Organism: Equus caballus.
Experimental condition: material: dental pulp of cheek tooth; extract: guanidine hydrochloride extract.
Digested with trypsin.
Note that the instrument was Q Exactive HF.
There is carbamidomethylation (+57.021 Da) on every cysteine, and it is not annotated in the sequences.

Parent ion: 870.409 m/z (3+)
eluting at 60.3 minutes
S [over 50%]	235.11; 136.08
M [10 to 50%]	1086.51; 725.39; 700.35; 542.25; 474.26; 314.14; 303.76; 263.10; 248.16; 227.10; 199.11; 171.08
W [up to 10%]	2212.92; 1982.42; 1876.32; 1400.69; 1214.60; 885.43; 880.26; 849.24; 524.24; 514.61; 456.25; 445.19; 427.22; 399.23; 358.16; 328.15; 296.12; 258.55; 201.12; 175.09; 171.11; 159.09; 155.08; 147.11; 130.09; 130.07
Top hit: DFYPTDIDIEWKSNGQPEPETK
Posterior probability: 0.90
Alternatives: none close
Chemical formula: C117H169N27O41
Theoretical neutral mass: 2608.1969 Da
Explained intensity: 84%
Neutral mass: 2608.205 Da
Residues the ladder does not order: D1-F2, Y3-E10, S13-N14, G15-Q16, P17-E18, P19-E20
Interpreted peaks: y1 (147.11) | y2 (248.16) | y4 (474.26) | y6 (700.35) | y8 (885.43) | y10 (1086.51) | y11 (1214.60) | y12 (1400.69) | b2 (263.10) | y1-NH3 (130.09) | y4-H2O (456.25) | a2 (235.11) | internal PT-CO (171.11) | internal PT (199.11) | internal PE (227.10) | internal PTD-H2O (296.12) | internal PTD (314.14) | internal PET (328.15) | internal DIE (358.16) | internal PTDI (427.22) | internal TDID (445.19) | internal PTDID (542.25) | immonium Y (136.08) | immonium W (159.09)